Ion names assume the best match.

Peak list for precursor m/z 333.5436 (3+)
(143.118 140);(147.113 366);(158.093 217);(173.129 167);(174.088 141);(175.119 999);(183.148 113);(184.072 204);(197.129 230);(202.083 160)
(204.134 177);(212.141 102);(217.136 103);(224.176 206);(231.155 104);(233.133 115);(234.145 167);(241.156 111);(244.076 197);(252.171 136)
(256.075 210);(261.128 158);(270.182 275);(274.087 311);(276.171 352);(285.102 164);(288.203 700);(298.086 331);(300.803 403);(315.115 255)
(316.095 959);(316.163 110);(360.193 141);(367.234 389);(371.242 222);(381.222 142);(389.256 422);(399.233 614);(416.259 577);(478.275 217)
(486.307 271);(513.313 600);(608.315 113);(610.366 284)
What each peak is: 158.09 is y(1)-NH3 | 175.12 is y(1) | 276.17 is b(2) | 288.20 is y(2) | 371.24 is b(3)-H2O | 389.26 is b(3) | 399.23 is y(3)-NH3 | 416.26 is y(3) | 486.31 is b(4) | 513.31 is y(4) | 610.37 is y(5)
Suggested sequence: FKLPPQLR
Probability: 99%
Other contenders: n/a
Mods: none; Formula: C48H79N13O10; Explained intensity: 43%; Order taken from the database: F1-K2

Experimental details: The sample is from Rattus norvegicus. Experimental condition: strain: Sprague-Dawley; material: liver; treatment: disulfiram; dose: 100 mg/kg body weight; medium: standard diet; time: 12 weeks. The protease used was trypsin. Run on Q Exactive, fragmented with HCD.